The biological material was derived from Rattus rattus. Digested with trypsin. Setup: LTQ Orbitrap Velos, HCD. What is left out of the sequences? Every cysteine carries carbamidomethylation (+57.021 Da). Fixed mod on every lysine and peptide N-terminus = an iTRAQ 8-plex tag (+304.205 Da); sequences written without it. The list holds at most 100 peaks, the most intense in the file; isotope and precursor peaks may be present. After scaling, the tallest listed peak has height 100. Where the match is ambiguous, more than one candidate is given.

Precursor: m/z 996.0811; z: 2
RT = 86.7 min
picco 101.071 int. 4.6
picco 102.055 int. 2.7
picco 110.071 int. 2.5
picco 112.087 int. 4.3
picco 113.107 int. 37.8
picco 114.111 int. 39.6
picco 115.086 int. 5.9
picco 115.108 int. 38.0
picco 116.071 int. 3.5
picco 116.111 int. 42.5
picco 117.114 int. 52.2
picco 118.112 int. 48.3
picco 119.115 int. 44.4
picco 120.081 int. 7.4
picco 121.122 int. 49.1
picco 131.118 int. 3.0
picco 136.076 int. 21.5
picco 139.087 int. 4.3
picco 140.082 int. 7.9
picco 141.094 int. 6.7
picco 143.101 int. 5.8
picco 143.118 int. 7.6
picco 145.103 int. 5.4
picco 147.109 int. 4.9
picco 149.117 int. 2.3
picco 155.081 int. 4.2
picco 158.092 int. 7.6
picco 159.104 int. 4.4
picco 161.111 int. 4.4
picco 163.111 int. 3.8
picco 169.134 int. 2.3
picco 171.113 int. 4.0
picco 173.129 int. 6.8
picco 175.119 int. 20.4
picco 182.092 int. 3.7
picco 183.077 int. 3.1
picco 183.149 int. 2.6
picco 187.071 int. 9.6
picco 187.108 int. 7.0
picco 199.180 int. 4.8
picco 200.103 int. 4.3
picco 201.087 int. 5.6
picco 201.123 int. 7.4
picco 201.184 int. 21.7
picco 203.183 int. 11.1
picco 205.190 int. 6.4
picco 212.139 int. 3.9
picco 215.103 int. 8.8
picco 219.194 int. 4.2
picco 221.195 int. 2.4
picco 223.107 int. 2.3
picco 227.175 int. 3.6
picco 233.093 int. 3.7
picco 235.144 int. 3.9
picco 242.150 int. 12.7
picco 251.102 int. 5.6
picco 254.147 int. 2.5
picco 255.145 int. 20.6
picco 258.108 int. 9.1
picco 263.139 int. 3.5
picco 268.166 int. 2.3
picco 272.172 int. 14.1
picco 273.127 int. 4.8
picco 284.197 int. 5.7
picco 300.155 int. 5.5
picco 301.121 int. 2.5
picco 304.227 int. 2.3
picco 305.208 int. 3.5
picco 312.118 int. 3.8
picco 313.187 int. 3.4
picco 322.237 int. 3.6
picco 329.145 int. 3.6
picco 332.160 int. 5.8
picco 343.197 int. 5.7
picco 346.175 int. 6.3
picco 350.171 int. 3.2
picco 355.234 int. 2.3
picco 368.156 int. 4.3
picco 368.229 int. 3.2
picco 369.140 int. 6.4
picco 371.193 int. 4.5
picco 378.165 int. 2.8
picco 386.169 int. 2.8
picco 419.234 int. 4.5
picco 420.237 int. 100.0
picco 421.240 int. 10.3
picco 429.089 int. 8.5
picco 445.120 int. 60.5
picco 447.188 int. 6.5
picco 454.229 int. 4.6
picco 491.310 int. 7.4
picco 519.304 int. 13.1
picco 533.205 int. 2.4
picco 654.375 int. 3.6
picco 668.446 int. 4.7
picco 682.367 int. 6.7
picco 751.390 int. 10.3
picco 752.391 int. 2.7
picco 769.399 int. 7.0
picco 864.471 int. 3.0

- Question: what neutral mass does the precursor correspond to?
  1990.148 Da, the result of (m/z minus 1.00728) times 2.

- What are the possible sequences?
  DVYSILQAEGILLPR
Est. probability: 0.90

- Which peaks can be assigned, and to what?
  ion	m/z
imm Q	101.07
imm E	102.06
imm R-NH3	112.09
reporter	113.11
reporter	114.11
reporter	115.11
reporter	116.11
reporter	117.11
reporter	118.11
reporter	119.12
reporter	121.12
imm Y	136.08
y1-NH3	158.09
y1	175.12
y2-NH3	255.15
int. AEG	258.11
y2	272.17
int. GIL	284.20
int. EGI	300.16
cleaved tag	305.21
int. LQA	313.19
int. QAE	329.15
int. VYS-H2O	332.16
int. VYS	350.17
int. ILQ	355.23
y3-NH3	368.23
int. AEGI	371.19
int. QAEG	386.17
b1	420.24
b1 M+1	421.24
a2	491.31
b2	519.30
a3	654.38
y6	668.45
b3	682.37
b4-H2O	751.39
b4-H2O M+1	752.39
b4	769.40
b5-H2O	864.47

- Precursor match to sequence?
  By calculation the m/z is 996.0776, which means an error of +3.5 ppm.

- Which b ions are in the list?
  b1, b2, b3 and b4.

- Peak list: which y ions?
  y1, y2 and y6.

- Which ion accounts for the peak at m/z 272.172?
  The identity of the m/z 272.172 peak is y2: the last 2 residues (PR), charge 1+.